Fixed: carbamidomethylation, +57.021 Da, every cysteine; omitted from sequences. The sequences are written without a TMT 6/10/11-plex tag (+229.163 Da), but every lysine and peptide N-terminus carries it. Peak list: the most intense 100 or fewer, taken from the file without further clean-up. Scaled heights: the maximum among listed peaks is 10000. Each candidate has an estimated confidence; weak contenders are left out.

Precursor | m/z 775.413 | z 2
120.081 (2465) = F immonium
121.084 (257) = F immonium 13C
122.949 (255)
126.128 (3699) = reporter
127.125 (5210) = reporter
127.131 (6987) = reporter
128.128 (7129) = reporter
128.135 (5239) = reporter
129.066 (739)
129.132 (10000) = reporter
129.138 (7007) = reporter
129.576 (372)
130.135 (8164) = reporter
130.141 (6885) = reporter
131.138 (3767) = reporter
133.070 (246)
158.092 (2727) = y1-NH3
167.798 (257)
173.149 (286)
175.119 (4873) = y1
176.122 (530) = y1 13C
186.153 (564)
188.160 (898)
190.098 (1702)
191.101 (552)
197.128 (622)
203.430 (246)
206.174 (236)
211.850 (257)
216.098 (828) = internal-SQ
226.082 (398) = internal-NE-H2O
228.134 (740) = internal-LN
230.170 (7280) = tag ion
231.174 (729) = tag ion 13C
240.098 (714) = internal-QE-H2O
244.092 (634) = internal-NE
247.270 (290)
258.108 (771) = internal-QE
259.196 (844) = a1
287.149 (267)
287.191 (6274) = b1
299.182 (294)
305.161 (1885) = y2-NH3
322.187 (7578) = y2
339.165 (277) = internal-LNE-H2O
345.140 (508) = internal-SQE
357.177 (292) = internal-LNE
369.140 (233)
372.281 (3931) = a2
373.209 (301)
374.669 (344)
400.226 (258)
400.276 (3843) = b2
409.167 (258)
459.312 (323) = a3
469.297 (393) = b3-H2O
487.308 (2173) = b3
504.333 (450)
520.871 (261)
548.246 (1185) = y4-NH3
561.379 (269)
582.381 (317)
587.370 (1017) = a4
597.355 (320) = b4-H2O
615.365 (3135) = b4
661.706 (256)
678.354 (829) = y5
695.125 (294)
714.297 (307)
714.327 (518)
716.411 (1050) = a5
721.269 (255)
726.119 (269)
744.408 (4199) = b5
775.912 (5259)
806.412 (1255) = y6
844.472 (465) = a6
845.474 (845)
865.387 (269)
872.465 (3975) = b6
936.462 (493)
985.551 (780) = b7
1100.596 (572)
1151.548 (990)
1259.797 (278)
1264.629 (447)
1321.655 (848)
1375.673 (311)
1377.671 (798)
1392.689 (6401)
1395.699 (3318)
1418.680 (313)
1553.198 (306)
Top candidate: GISQEQLNEFR
Match probability: 0.50
Also possible: GLSQEQLNEFR (prob. 0.50)

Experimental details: Sample details: organism: Eulimnogammarus verrucosus; material: whole body; setting: lake littoral, field collected. The protein sample was treated with trypsin for digestion. Acquisition was done on Q Exactive HF. Note that fragments of known charge are reported as if singly charged.